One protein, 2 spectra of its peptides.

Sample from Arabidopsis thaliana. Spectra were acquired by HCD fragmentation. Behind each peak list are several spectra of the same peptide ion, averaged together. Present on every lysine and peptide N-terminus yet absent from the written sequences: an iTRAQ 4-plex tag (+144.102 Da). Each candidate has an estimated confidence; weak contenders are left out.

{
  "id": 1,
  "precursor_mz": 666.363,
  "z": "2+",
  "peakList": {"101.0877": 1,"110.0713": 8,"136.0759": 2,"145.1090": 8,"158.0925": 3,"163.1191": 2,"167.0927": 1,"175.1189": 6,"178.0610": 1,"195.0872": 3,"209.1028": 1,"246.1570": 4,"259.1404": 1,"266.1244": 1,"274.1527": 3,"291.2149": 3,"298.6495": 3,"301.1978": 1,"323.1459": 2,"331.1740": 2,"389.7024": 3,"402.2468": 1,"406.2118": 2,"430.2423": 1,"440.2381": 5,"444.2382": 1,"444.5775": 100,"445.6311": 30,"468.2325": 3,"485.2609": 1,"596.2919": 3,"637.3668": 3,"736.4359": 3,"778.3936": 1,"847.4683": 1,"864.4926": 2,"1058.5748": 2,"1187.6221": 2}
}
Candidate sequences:
  EGHQVTLFTR	99%
Labelled peaks: 175.1189 is y1, 637.3668 is y5, 736.4359 is y6, 864.4926 is y7, 1058.5748 is y9, 274.1527 is b1, 331.1740 is b2, 468.2325 is b3, 596.2919 is b4, 158.0925 is y1-17, 259.1404 is y2-17, 406.2118 is y3-17, 847.4683 is y7-17, 778.3936 is b6-18, 389.7024 is b6-18^2, 246.1570 is a1, 440.2381 is a3, 323.1459 is GHQ internal, 110.0713 is immonium H, 145.1090 is tag ion

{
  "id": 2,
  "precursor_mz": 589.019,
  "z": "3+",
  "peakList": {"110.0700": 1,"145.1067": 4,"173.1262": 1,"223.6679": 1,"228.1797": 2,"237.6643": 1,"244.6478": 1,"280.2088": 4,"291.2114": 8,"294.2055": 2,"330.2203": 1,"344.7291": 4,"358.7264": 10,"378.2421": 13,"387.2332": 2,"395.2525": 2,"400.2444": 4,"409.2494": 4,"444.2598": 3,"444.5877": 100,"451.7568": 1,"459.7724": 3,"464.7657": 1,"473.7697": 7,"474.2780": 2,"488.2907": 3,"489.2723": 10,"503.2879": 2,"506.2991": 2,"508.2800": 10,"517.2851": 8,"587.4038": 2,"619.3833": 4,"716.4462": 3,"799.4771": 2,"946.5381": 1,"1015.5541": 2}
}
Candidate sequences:
  GKLETESLLQSK	99%
Labelled peaks: 291.2114 is y1, 378.2421 is y2, 506.2991 is y3, 619.3833 is y4, 237.6643 is b2^2, 587.4038 is b3, 294.2055 is b3^2, 716.4462 is b4, 358.7264 is b4^2, 409.2494 is b5^2, 946.5381 is b6, 473.7697 is b6^2, 517.2851 is b7^2, 488.2907 is y3-18, 489.2723 is y3-17, 244.6478 is y3-18^2, 799.4771 is b5-18, 400.2444 is b5-18^2, 464.7657 is b6-18^2, 1015.5541 is b7-18, 508.2800 is b7-18^2, 145.1067 is tag ion, 474.2780 is b6^2+i

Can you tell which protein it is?
Chloroplast stem-loop binding protein of 41 kDa b, chloroplastic (CSP41B, Q9SA52).

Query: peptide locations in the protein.
EGHQVTLFTR (76-85), GKLETESLLQSK (189-200).

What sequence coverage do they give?
The peptides include 22 of the 378 residues of the protein (6%).